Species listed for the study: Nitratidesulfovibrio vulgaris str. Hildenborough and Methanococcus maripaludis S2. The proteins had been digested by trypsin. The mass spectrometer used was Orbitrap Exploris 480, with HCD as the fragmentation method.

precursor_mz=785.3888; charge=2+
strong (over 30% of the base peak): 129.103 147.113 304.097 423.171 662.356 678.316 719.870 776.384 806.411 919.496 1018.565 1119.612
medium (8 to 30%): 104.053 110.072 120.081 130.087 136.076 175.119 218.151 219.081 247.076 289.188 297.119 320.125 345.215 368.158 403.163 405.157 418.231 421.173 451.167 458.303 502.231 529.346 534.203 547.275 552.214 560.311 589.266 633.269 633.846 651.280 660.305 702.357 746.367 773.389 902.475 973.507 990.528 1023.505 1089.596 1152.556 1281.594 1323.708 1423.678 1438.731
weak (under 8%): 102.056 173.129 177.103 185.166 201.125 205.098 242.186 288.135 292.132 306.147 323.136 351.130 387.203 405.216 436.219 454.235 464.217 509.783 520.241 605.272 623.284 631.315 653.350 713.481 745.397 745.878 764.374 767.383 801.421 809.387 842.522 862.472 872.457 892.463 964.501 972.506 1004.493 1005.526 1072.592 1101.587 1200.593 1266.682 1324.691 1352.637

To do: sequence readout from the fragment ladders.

With m/z 785.3888 and charge 2+, the precursor has a neutral mass of 1568.763 Da.

Series: y; read from: C-terminus; start: water plus a proton (19.018):
y1 147.113: +128.095 = K
y2 218.151: +71.038 = A
y3 289.188: +71.037 = A
y4 418.231: +129.043 = E
y5 547.275: +129.044 = E
y6 678.316: +131.041 = M
y7 806.411: +128.095 = K
y8 919.496: +113.085 = L/I
y9 1018.565: +99.069 = V
y10 1119.612: +101.047 = T
y11 1266.682: +147.070 = F
y12 1323.708: +57.026 = G
y13 1438.731: +115.023 = D
Subtract the last y ion from the whole peptide (MH+): 131.04 = M

b series, N-terminal residue first, counted from a proton (1.007):
b2 247.076: +246.069 = a gap consistent with D + M
b3 304.097: +57.021 = G
b4 451.167: +147.070 = F
b5 552.214: +101.047 = T
b6 651.280: +99.066 = V
b7 764.374: +113.094 = L/I
b8 892.463: +128.089 = K
b9 1023.505: +131.042 = M
b10 1152.556: +129.051 = E
b11 1281.594: +129.038 = E
b12 1352.637: +71.043 = A
b13 1423.678: +71.041 = A
MH+ - H2O - last b ion: 128.08 = K

Result: MDGFTVLKMEEAAK, 1568.758 Da (calculated). The masses do not tell L from I, so that choice is not read from the ladders.

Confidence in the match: confident, 99%
Peak assignments:
102.06 imm(E)
104.05 imm(M)
120.08 imm(F)
129.10 y1-H2O
130.09 y1-NH3
147.11 y1
177.10 int(GF-CO)
201.13 y2-NH3
205.10 int(GF)
218.15 y2
219.08 a2
242.19 int(LK)
247.08 b2
288.14 int(GFT-H2O)
289.19 y3
304.10 b3
306.15 int(GFT)
320.13 int(DGF)
405.22 int(GFTV)
418.23 y4
421.17 int(DGFT)
423.17 a4
451.17 b4
509.78 y9 2+
534.20 b5-H2O
547.28 y5
552.21 b5
560.31 y10 2+
623.28 a6
633.27 b6-H2O
633.85 y11 2+
651.28 b6
653.35 y12-H2O 2+
660.31 y6-H2O
662.36 y12 2+
678.32 y6
719.87 y13 2+
764.37 b7
776.38 prec-H2O 2+
806.41 y7
892.46 b8
902.48 y8-NH3
919.50 y8
1018.57 y9
1023.51 b9
1119.61 y10
1152.56 b10
1266.68 y11
1281.59 b11
1323.71 y12
1352.64 b12
1423.68 b13
1438.73 y13